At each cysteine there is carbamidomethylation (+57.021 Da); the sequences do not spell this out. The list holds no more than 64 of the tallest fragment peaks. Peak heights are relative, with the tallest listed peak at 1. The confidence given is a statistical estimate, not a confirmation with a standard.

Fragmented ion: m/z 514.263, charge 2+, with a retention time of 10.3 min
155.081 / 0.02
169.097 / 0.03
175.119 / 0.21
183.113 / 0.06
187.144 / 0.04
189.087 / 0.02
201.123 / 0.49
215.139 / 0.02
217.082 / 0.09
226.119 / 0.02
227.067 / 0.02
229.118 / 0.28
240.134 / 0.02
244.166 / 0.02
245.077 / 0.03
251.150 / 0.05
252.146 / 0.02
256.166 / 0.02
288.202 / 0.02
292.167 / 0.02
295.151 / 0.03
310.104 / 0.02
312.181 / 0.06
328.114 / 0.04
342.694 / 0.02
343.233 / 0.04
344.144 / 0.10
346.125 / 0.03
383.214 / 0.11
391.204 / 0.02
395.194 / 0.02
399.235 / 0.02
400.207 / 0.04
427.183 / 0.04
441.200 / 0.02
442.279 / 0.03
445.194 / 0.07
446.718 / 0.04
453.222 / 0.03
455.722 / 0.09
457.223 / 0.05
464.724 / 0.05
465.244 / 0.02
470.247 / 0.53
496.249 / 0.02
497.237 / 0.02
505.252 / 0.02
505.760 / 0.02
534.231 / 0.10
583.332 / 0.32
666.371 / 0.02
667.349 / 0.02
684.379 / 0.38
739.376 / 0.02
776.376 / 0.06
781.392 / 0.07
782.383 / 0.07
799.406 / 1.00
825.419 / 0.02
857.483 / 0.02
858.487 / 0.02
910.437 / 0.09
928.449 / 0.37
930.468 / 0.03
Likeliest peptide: VEDTLSAHR
Confidence: almost certain
Calculated monoisotopic mass: 1026.5094 Da
Matched intensity: 85%
Bond coverage: 8 of 8
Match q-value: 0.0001
Observed mass: 1026.511 Da
Matched peaks: 175.119: y1, 187.144: internal TL-CO, 189.087: internal DT-CO, 201.123: a2, 215.139: internal TL, 217.082: internal DT, 227.067: internal ED-H2O, 229.118: b2, 245.077: internal ED, 292.167: y5²⁺, 295.151: y2-NH3, 312.181: y2, 328.114: internal EDT-H2O, 342.694: y6²⁺, 344.144: b3, 346.125: internal EDT, 383.214: y3, 391.204: y7-H2O²⁺, 400.207: y7²⁺, 427.183: b4-H2O, 445.194: b4, 453.222: y4-NH3, 455.722: y8-H2O²⁺, 464.724: y8²⁺, 470.247: y4, 505.252: precursor-H2O²⁺, 583.332: y5, 666.371: y6-H2O, 667.349: y6-NH3, 684.379: y6, 781.392: y7-H2O, 782.383: y7-NH3, 799.406: y7, 910.437: y8-H2O, 928.449: y8

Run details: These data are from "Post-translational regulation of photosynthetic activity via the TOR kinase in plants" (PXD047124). organism=Nicotiana benthamiana. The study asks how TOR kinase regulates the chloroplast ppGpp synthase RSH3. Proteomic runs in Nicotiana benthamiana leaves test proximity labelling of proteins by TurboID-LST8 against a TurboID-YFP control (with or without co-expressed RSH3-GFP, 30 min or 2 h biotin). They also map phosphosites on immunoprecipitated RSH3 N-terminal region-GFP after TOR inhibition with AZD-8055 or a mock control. Experimental condition: material: leaf; treatment: biotin labelling; extract: streptavidin enrichment of biotinylated proteins. The digesting enzyme was trypsin. The measurements used Q Exactive as the mass spectrometer and HCD for fragmentation.